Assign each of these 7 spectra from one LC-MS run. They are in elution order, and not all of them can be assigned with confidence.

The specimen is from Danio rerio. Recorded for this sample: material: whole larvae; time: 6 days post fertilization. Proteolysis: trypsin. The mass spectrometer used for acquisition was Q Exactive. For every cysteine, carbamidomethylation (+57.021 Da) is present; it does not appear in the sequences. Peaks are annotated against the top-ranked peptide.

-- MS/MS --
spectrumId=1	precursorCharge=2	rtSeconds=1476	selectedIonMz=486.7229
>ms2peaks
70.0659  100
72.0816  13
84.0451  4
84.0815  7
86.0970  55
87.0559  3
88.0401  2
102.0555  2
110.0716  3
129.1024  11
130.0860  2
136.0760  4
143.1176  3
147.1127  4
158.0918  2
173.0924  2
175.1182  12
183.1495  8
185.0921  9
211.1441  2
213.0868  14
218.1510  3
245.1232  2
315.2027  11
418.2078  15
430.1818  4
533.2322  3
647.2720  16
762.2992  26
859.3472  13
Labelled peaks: y1 +R (175.1182); y4 +GGE (418.2078); y5 +D (533.2322); y6 +N (647.2720); y7 +D (762.2992); y8 +P (859.3472); y8++ (430.1818); b2 +LP (211.1441); y1-NH3 (158.0918); a2 (183.1495); PD-CO internal (185.0921); PD internal (213.0868); imm(P) (70.0659); imm(E-H2O) (84.0451); imm(L/I) (86.0970); imm(N) (87.0559); imm(D) (88.0401); imm(E) (102.0555)
Sequences that fit:
1. LPDNDGGER, near certain, 99%

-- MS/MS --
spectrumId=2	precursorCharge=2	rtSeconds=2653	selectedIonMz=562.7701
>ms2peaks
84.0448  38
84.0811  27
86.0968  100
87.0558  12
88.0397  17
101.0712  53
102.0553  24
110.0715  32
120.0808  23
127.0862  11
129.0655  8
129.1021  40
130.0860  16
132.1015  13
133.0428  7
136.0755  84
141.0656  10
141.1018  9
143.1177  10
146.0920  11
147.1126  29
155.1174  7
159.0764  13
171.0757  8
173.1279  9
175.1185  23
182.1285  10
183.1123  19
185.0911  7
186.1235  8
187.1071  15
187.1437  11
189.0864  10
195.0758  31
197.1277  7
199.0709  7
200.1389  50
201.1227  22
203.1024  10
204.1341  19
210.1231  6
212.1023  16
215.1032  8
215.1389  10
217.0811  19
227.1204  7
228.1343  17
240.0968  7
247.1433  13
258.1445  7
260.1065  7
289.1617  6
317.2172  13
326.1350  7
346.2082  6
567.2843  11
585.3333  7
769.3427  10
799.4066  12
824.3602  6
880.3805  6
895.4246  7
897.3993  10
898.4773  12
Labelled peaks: y1 +R (175.1185); y4 +TQY (567.2843); y6 +SD (769.3427); y7 +Q (897.3993); b2 +NL (228.1343); y7-NH3 (880.3805); b2-H2O (210.1231); a1 (87.0558); a2 (200.1389); imm(Q-NH3) (84.0448); imm(L/I) (86.0968); imm(D) (88.0397); imm(Q) (101.0712); imm(Y) (136.0755)
Sequences that fit:
1. NLQSDTQYR, near certain, 98%

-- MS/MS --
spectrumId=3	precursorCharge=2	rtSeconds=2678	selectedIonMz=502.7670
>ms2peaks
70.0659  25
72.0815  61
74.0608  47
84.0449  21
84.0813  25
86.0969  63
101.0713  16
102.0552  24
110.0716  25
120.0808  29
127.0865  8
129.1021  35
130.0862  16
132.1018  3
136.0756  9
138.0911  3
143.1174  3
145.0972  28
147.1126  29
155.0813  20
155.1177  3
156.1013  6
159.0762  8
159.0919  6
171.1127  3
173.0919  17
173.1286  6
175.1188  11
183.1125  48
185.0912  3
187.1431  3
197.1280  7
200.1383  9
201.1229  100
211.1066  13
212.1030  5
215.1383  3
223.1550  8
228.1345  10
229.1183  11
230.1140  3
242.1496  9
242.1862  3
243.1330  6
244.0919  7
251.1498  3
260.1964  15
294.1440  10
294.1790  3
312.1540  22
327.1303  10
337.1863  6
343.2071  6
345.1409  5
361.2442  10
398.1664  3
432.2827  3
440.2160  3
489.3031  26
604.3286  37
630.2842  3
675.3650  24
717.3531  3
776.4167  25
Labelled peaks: y1 +K (147.1126); y2 +L (260.1964); y3 +T (361.2442); y4 +A (432.2827); y5 +G (489.3031); y6 +D (604.3286); y7 +A (675.3650); y8 +T (776.4167); b2 +EV (229.1183); y1-H2O (129.1021); y1-NH3 (130.0862); y2-H2O (242.1862); b2-H2O (211.1066); b3-H2O (312.1540); a1 (102.0552); a2 (201.1229); TA-CO internal (145.0972); TA-H2O internal (155.0813); TA internal (173.0919); TL-CO internal (187.1431); TL-H2O internal (197.1280); GAT-H2O internal (212.1030); TL internal (215.1383); GAT internal (230.1140); ADG internal (244.0919); TADG internal (345.1409); imm(V) (72.0815); imm(T) (74.0608); imm(E-H2O) (84.0449); imm(K-NH3) (84.0813); imm(L/I) (86.0969)
Sequences that fit:
1. EVTADGATLK, near certain, 99%

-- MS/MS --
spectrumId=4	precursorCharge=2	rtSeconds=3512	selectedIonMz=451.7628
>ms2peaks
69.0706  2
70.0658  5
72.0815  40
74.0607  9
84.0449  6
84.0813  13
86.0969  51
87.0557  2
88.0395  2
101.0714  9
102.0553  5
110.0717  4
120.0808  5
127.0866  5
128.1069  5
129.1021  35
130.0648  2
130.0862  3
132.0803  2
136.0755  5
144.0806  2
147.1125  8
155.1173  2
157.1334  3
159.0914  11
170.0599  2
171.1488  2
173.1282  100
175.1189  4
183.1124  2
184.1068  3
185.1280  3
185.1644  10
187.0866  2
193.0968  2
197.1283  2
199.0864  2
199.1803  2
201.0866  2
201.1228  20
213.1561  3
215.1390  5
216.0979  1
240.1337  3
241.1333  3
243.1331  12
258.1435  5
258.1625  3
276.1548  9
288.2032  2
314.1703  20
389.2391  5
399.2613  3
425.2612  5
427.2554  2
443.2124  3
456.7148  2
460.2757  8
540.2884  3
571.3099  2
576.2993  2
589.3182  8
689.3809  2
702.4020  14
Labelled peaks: y1 +K (147.1125); y2 +E (276.1548); y3 +L (389.2391); y4 +A (460.2757); y5 +E (589.3182); y6 +L (702.4020); b2 +SL (201.1228); y1-H2O (129.1021); y1-NH3 (130.0862); y2-H2O (258.1435); y5-H2O (571.3099); b2-H2O (183.1124); a2 (173.1282); AL-CO internal (157.1334); AL internal (185.1280); EA internal (201.0866); LE-CO internal (215.1390); LE internal (243.1331); LEA internal (314.1703); LLEA internal (427.2554); EALE internal (443.2124); imm(E-H2O) (84.0449); imm(K-NH3) (84.0813); imm(L/I) (86.0969); imm(E) (102.0553)
Sequences that fit:
1. SLLEALEK, near certain, 99%

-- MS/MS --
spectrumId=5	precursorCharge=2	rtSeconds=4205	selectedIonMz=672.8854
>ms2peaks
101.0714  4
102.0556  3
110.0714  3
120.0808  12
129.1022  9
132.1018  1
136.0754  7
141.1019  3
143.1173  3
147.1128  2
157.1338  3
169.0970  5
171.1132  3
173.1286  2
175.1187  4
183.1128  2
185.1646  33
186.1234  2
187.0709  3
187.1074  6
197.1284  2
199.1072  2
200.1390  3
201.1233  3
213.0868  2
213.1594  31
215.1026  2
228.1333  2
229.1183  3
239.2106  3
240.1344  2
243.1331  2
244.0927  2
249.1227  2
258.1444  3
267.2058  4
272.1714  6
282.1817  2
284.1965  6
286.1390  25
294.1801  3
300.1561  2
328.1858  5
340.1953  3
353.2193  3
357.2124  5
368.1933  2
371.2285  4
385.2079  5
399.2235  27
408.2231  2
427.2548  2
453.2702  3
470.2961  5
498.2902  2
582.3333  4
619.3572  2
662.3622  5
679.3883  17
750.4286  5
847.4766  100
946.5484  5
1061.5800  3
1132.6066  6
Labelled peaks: y1 +R (175.1187); y7 (847.4766); y9 +RE (1132.6066); b2 +VL (213.1594); a2 (185.1646); VD-CO internal (187.1074); PV internal (197.1284); VD internal (215.1026); imm(E) (102.0556); imm(Y) (136.0754)
Sequences that fit:
1. VLREPVYVDVR, likely, 65%
2. another sequence or form, long shot, 35%

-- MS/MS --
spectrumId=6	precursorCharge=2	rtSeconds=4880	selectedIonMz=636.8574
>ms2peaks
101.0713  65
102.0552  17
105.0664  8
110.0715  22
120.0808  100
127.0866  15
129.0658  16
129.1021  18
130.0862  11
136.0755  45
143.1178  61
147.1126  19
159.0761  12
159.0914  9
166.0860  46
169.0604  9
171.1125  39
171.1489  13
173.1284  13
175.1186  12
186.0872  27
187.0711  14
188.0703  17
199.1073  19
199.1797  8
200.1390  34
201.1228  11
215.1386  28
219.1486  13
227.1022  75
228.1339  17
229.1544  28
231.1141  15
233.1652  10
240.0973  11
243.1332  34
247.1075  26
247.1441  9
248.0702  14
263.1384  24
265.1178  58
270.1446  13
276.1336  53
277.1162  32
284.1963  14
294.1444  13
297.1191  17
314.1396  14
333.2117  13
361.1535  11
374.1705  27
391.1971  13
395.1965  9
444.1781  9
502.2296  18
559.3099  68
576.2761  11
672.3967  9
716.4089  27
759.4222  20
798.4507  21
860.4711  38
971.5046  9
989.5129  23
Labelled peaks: y1 +K (147.1126); y3 +SV (333.2117); y5 +PE (559.3099); y6 +L (672.3967); y7 +S (759.4222); y8 +T (860.4711); y9 +E (989.5129); b2 +GL (171.1125); b3 +L (284.1963); y1-H2O (129.1021); y1-NH3 (130.0862); y2-NH3 (229.1544); y9-H2O (971.5046); a2 (143.1178); imm(E) (102.0552)
Sequences that fit:
1. GLLETSLPESVK, near certain, 99%

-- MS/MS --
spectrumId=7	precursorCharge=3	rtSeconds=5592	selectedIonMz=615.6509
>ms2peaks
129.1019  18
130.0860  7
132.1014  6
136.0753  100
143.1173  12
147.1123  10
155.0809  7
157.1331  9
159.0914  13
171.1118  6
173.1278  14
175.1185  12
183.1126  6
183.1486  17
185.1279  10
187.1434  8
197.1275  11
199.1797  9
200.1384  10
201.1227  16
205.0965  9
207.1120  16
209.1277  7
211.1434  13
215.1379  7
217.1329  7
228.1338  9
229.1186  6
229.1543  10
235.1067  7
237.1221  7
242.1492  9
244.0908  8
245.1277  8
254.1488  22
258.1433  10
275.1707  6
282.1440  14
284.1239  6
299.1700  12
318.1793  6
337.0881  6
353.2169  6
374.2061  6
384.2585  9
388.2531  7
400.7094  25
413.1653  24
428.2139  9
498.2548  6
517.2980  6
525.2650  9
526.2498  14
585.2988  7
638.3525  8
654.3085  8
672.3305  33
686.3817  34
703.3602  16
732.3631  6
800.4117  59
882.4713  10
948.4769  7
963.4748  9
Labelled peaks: y1 +K (147.1123); y2 +Q (275.1707); y3 +I (388.2531); y4 +E (517.2980); y6 +GE (703.3602); y7 +P (800.4117); y7++ (400.7094); y8 +Y (963.4748); b2 +LA (185.1279); b4 +QD (428.2139); b5 +P (525.2650); b6 +F (672.3305); b8 +PL (882.4713); y1-H2O (129.1019); y1-NH3 (130.0860); y2-NH3 (258.1433); a2 (157.1331); PG internal (155.0809); PL-CO internal (183.1486); PL internal (211.1434); PF-CO internal (217.1329); IQ internal (242.1492); QD internal (244.0908); PF internal (245.1277); PGE internal (284.1239); PLY internal (374.2061); PGEE internal (413.1653); PGEEI internal (526.2498); PGEEIQ internal (654.3085); imm(Y) (136.0753)
Sequences that fit:
1. LAQDPFPLYPGEEIQK, near certain, 99%